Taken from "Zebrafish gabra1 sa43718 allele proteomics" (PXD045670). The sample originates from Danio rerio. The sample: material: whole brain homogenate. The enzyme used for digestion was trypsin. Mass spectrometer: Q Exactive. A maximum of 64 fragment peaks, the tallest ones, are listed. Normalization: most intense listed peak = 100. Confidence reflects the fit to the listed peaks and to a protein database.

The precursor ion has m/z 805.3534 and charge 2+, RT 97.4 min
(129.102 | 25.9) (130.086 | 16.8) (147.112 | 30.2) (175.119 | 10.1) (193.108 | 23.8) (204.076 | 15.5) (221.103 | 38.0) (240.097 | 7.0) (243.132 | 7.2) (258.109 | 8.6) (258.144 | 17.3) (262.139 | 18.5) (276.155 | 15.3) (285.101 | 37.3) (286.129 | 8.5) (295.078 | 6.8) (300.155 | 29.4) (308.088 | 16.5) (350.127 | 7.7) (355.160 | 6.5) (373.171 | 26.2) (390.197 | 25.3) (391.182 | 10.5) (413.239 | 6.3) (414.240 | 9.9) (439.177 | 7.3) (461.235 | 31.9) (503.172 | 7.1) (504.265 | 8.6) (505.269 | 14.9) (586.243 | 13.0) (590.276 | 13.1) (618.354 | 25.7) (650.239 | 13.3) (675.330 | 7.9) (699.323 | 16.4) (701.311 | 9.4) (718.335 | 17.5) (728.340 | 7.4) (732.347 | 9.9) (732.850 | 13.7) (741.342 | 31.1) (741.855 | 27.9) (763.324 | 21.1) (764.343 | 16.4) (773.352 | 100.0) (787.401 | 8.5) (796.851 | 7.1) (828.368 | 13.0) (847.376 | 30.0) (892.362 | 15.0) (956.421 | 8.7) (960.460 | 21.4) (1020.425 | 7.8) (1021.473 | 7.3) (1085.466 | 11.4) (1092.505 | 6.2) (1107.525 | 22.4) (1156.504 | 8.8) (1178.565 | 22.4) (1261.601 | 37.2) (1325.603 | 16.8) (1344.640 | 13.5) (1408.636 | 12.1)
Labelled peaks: 147.112 -> y(1), 276.155 -> y(2), 390.197 -> y(3), 461.235 -> y(4), 590.276 -> y(5), 718.335 -> y(6), 847.376 -> y(7), 960.460 -> y(8), 1107.525 -> y(9), 1178.565 -> y(10), 1325.603 -> y(11), 285.101 -> b(2), 503.172 -> b(4), 650.239 -> b(5), 763.324 -> b(6), 892.362 -> b(7), 1020.425 -> b(8), 129.102 -> y(1)-H2O, 130.086 -> y(1)-NH3, 258.144 -> y(2)-H2O, 373.171 -> y(3)-NH3, 701.311 -> y(6)-NH3, 1261.601 -> y(11)-CH4SO, 1408.636 -> y(12)-CH4SO, 221.103 -> b(2)-CH4SO, 439.177 -> b(4)-CH4SO, 586.243 -> b(5)-CH4SO, 699.323 -> b(6)-CH4SO, 828.368 -> b(7)-CH4SO, 956.421 -> b(8)-CH4SO, 1085.466 -> b(9)-CH4SO, 1156.504 -> b(10)-CH4SO, 773.352 -> precursor-CH4SO++
Call: HM[+15.9949]M[+15.9949]AFIEQEANEK
How sure: 99%
Could also be: n/a
Modifications: oxidation on M2 and oxidation on M3
Chemical formula: C67H104N18O24S2
Monoisotopic mass: 1608.6912 Da
Precursor error: +0.6 ppm
Intensity explained: 64%
Cleavages seen: 11 of 12
Protein: V-type proton ATPase subunit E 1 (atp6v1e1b, Q8JHH4)
Protein positions: 14-26
Neutral mass: 1608.692 Da
Order taken from the database: H1-M2